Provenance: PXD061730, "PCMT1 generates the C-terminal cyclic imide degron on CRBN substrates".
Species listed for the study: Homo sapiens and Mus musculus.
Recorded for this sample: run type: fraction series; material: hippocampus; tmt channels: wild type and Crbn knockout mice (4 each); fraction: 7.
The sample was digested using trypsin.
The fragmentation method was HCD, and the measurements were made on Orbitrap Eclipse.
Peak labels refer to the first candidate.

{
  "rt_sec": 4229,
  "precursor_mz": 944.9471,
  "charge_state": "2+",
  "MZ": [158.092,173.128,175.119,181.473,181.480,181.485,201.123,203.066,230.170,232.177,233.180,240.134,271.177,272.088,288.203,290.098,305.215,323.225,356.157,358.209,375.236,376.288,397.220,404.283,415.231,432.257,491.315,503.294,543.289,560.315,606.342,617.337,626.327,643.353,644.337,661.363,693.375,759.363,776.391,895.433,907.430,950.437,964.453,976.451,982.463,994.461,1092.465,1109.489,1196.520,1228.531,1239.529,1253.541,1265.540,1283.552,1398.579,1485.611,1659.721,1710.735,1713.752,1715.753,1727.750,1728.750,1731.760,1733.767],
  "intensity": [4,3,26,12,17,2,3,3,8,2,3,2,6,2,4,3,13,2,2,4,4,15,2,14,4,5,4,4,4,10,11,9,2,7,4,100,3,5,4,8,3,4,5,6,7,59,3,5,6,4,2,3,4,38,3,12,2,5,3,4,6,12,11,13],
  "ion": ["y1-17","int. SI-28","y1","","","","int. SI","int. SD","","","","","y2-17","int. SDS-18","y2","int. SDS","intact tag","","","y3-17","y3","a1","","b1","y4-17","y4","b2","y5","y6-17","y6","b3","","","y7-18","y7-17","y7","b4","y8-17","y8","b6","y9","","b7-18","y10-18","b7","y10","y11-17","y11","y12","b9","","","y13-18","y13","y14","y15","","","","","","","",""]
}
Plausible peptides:
#1 (tmtpro)-VSDSSDSMDTGAGSIR, 0.99
Modifications: a TMTpro tag on the N-terminus | Elemental formula: C68[13C]7H126N20[15N]2O32S | Theoretical neutral mass: 1887.8805 Da | Error: -0.4 ppm | Intensity explained: 77% | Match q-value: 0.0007 | From protein: ATPase inhibitor, mitochondrial (Atp5if1, O35143) | Precursor neutral mass: 1887.880 Da | Specificity: one end was not made by the enzyme | Order taken from the database: none